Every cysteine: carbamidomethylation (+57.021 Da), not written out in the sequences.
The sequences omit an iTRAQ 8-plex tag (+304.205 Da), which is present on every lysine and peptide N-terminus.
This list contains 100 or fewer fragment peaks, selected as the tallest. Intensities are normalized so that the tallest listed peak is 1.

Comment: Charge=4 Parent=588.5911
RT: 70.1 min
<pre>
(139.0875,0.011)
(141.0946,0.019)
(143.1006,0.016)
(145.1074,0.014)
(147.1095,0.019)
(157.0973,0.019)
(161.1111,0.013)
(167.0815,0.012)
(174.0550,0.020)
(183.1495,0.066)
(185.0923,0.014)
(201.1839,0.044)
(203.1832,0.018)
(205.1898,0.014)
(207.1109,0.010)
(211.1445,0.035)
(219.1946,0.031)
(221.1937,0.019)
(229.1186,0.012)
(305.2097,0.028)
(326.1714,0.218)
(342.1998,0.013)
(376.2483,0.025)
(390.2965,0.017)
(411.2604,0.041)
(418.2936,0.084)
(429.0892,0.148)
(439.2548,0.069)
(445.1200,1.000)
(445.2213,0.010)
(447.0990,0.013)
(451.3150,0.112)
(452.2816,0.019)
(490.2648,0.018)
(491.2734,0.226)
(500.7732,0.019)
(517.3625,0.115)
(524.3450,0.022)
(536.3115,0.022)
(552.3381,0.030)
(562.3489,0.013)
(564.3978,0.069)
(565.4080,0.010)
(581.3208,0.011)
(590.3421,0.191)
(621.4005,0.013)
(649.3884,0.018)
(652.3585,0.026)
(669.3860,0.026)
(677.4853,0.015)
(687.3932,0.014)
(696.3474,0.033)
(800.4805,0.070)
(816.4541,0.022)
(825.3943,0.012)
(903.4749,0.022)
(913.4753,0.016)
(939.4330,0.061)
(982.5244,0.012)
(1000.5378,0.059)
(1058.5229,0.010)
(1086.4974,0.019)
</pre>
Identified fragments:
y1	451.3150
y2	669.3860
y3	816.4541
y4	903.4749
y5	1000.5378
y5^2	500.7732
b1	376.2483
b2	491.2734
b3	590.3421
b4	687.3932
b5	800.4805
y2-NH3	652.3585
y5-H2O	982.5244
a3	562.3489
int. PLD	326.1714
int. LDL	342.1998
int. LLPS	411.2604
int. LPLD	439.2548
int. PLPLD	536.3115
int. PLDLL	552.3381
int. PLPLDL	649.3884
whole tag	305.2097
Potential peptides:
* ADVPLPLDLLPSFW[Dioxidation]K: 90%
Modified residues: dioxidation on W14; Monoisotopic mass: 2350.3398 Da; Mass error: -1.9 ppm; Share of listed intensity explained: 38%; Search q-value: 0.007; Order taken from the database: P6-L10

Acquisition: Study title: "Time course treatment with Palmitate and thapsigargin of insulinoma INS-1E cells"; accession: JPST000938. Species sampled: Rattus rattus. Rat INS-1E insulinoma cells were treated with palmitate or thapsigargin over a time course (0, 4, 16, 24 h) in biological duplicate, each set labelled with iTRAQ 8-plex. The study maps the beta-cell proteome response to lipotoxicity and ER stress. Sample details: material: INS-1E insulinoma cells; strain: INS-1E. The proteins were cleaved with trypsin. The peptide ions were fragmented by HCD; the mass spectrometer was LTQ Orbitrap Velos.